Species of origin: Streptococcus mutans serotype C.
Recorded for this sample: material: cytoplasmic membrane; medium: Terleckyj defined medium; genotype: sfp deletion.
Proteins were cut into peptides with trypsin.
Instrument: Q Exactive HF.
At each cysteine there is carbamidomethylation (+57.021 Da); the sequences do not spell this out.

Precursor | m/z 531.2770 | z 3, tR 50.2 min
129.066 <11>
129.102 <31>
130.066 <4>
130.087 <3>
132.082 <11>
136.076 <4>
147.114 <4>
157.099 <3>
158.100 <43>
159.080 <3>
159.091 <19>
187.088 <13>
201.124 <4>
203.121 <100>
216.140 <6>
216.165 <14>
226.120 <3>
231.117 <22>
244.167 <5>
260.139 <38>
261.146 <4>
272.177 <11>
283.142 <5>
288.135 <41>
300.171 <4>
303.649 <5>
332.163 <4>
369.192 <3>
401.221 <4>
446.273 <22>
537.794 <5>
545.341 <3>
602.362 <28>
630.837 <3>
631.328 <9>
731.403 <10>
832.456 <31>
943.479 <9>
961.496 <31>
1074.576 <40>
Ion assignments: 147.114 (y1 +K), 446.273 (y4 +GNK), 545.341 (y5 +V), 602.362 (y6 +G), 731.403 (y7 +E), 832.456 (y8 +T), 961.496 (y9 +E), 1074.576 (y10 +L), 537.794 (y10 2+), 630.837 (y11 2+ +W), 231.117 (b2 +MV), 332.163 (b3 +T), 631.328 (b5 +WL), 129.102 (y1-H2O), 130.087 (y1-NH3), 943.479 (y9-H2O), 203.121 (a2), 157.099 (internal GV), 201.124 (internal VT), 260.139 (internal TW-CO), 272.177 (internal WL-CO), 288.135 (internal TW), 300.171 (internal WL), 401.221 (internal TWL), 159.091 (W immonium)
First choice: MVTWLETEGVGNKK [confident]
Modified residues: none; Cleavages seen: 10 of 13; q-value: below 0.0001; Protein match: Leucine--tRNA ligase (leuS, Q8DS85); Position in protein: 396-409; Organism: Streptococcus mutans; Precursor neutral mass: 1590.809 Da; Order taken from the database: M1-V2, G11-K13